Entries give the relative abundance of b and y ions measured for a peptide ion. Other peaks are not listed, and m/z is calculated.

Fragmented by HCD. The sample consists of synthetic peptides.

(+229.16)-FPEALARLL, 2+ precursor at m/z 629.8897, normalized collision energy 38
(132.102, 20) (y1)
(245.186, 80) (y2)
(377.239, 839) (b1)
(401.287, 40) (y3)
(441.774, 20) (y8++)
(472.324, 50) (y4)
(474.291, 20) (b2)
(507.800, 450) (b7++)
(564.342, 50) (b8++)
(585.408, 40) (y5)
(603.334, 210) (b3)
(656.445, 260) (y6)
(674.371, 340) (b4)
(785.488, 50) (y7)
(787.455, 190) (b5)
(858.492, 90) (b6)
(882.541, 999) (y8)

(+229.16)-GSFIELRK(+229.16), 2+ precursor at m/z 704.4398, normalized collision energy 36
(287.192, 100) (b1)
(374.224, 130) (b2)
(376.276, 999) (y1)
(516.806, 150) (b7++)
(521.292, 220) (b3)
(634.376, 220) (b4)
(645.461, 579) (y3)
(763.419, 629) (b5)
(774.503, 100) (y4)
(876.503, 110) (b6)
(887.588, 120) (y5)
(1032.604, 190) (b7)
(1034.656, 100) (y6)
(1121.688, 60) (y7)

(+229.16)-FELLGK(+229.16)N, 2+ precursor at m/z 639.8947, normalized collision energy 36
(377.239, 559) (b1)
(490.319, 170) (y2)
(506.281, 999) (b2)
(547.340, 819) (y3)
(573.868, 559) (b6++)
(619.365, 949) (b3)
(660.424, 519) (y4)
(732.449, 659) (b4)
(773.508, 470) (y5)
(789.471, 280) (b5)
(902.551, 460) (y6)

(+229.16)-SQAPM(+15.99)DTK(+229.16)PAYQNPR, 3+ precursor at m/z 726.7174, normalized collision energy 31
(272.172, 71) (y2)
(445.261, 71) (b2)
(516.298, 143) (b3)
(601.846, 71) (y8++)
(652.370, 999) (y9++)
(667.363, 285) (b8++)
(831.927, 71) (y12++)
(832.940, 71) (b11++)
(845.426, 285) (y7)
(875.413, 285) (b6)
(953.990, 143) (b13++)

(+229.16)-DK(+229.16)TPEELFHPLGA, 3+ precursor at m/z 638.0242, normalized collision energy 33
(260.160, 70) (y3)
(345.197, 40) (b1)
(351.731, 20) (b2++)
(357.213, 370) (y4)
(402.255, 50) (b3++)
(494.272, 20) (y5)
(515.303, 70) (b5++)
(579.824, 460) (b6++)
(636.366, 819) (b7++)
(709.900, 999) (b8++)
(778.430, 210) (b9++)
(803.503, 30) (b3)
(1158.641, 20) (b6)
(1271.725, 30) (b7)
(1418.793, 70) (b8)

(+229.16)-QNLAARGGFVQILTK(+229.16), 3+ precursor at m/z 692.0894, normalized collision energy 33
(376.276, 500) (y1)
(477.323, 999) (y2)
(590.407, 999) (y3)
(742.930, 500) (b12++)

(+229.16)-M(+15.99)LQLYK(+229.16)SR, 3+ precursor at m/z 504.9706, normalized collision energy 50
(175.119, 999) (y1)
(262.151, 250) (y2)
(310.208, 80) (y3++)
(377.206, 320) (b1)
(391.740, 80) (y4++)
(448.282, 110) (y5++)
(490.290, 110) (b2)
(512.311, 110) (y6++)
(568.853, 100) (y7++)
(618.348, 60) (b3)
(626.380, 110) (b6++)
(782.472, 150) (y4)
(895.556, 120) (y5)
(1023.615, 60) (y6)

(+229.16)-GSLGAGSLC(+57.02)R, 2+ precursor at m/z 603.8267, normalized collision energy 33
(175.119, 999) (y1)
(287.192, 250) (b1)
(335.150, 100) (y2)
(374.224, 360) (b2)
(448.234, 60) (y3)
(487.308, 320) (b3)
(535.266, 40) (y4)
(544.329, 260) (b4)
(592.287, 130) (y5)
(615.366, 300) (b5)
(663.324, 80) (y6)
(672.388, 250) (b6)
(720.346, 310) (y7)
(759.420, 529) (b7)
(833.430, 140) (y8)
(872.504, 400) (b8)
(920.462, 120) (y9)
(1032.535, 210) (b9)

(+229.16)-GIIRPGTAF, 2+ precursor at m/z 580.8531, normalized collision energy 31
(166.086, 454) (y1)
(237.123, 318) (y2)
(287.192, 295) (b1)
(335.234, 772) (b4++)
(400.276, 545) (b2)
(462.795, 182) (b7++)
(492.245, 818) (y5)
(498.314, 999) (b8++)
(513.360, 545) (b3)
(648.346, 159) (y6)
(669.461, 500) (b4)
(761.430, 590) (y7)
(874.515, 318) (y8)

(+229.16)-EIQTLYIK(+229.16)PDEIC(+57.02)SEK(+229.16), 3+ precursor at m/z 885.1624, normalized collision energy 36
(359.213, 649) (b1)
(376.276, 410) (y1)
(472.297, 340) (b2)
(505.318, 100) (y2)
(592.350, 200) (y3)
(600.355, 350) (b3)
(603.797, 30) (y8++)
(701.403, 360) (b4)
(724.450, 809) (b8++)
(752.381, 330) (y4)
(772.976, 10) (b9++)
(782.426, 240) (y9++)
(814.487, 440) (b5)
(830.490, 539) (b10++)
(838.968, 100) (y10++)
(865.465, 170) (y5)
(895.011, 170) (b11++)
(920.500, 190) (y11++)
(951.553, 80) (b12++)
(977.042, 90) (y12++)
(977.551, 559) (b6)
(994.508, 470) (y6)
(1027.566, 110) (y13++)
(1031.568, 40) (b13++)
(1075.084, 20) (b14++)
(1090.635, 310) (b7)
(1109.535, 90) (y7)
(1139.606, 70) (b15++)
(1148.137, 110) (y15++)
(1206.587, 999) (y8)
(1447.892, 60) (b8)
(1563.845, 90) (y9)
(1659.972, 10) (b10)
(1676.929, 30) (y10)
(1839.993, 20) (y11)

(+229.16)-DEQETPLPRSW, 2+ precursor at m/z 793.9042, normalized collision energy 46
(205.097, 160) (y1)
(292.129, 220) (y2)
(345.197, 999) (b1)
(448.230, 20) (y3)
(474.240, 819) (b2)
(545.283, 270) (y4)
(602.298, 849) (b3)
(658.367, 30) (y5)
(731.341, 839) (b4)
(755.420, 160) (y6)
(832.389, 320) (b5)
(856.468, 70) (y7)
(929.441, 40) (b6)
(985.510, 10) (y8)
(1042.525, 20) (b7)
(1113.569, 30) (y9)
(1139.578, 10) (b8)
(1242.611, 70) (y10)

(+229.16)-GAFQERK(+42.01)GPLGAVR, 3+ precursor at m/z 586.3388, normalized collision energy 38
(120.081, 60) (F immonium)
(175.119, 509) (y1)
(306.695, 50) (y6++)
(345.224, 30) (y3)
(358.229, 90) (b2)
(402.246, 140) (y4)
(420.259, 40) (y8++)
(459.753, 110) (b6++)
(498.309, 270) (y9++)
(505.297, 160) (b3)
(515.330, 50) (y5)
(544.806, 50) (b7++)
(573.317, 300) (b8++)
(612.383, 170) (y6)
(633.356, 140) (b4)
(669.404, 370) (y7)
(678.385, 80) (b10++)
(700.394, 90) (y12++)
(706.896, 549) (b11++)
(735.912, 60) (y13++)
(742.415, 999) (b12++)
(762.398, 130) (b5)
(791.949, 380) (b13++)
(839.510, 210) (y8)
(918.500, 160) (b6)

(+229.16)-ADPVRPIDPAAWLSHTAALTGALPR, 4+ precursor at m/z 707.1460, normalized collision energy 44
(175.119, 140) (y1)
(272.172, 210) (y2)
(301.207, 120) (b1)
(384.732, 90) (b5++)
(416.234, 999) (b2)
(433.258, 10) (b6++)
(456.293, 30) (y4)
(489.800, 30) (b7++)
(513.314, 140) (y5)
(547.314, 859) (b8++)
(595.840, 50) (b9++)
(612.355, 80) (b4)
(614.362, 200) (y6)
(631.359, 250) (b10++)
(654.375, 10) (y13++)
(666.877, 420) (b11++)
(727.446, 140) (y7)
(747.415, 20) (y14++)
(759.917, 170) (b12++)
(768.457, 20) (b5)
(798.483, 200) (y8)
(816.459, 60) (b13++)
(859.975, 40) (b14++)
(869.520, 320) (y9)
(970.568, 280) (y10)
(978.593, 20) (b7)
(1093.620, 150) (b8)
(1107.627, 50) (y11)
(1194.659, 90) (y12)
(1261.710, 20) (b10)
(1307.743, 20) (y13)
(1332.747, 100) (b11)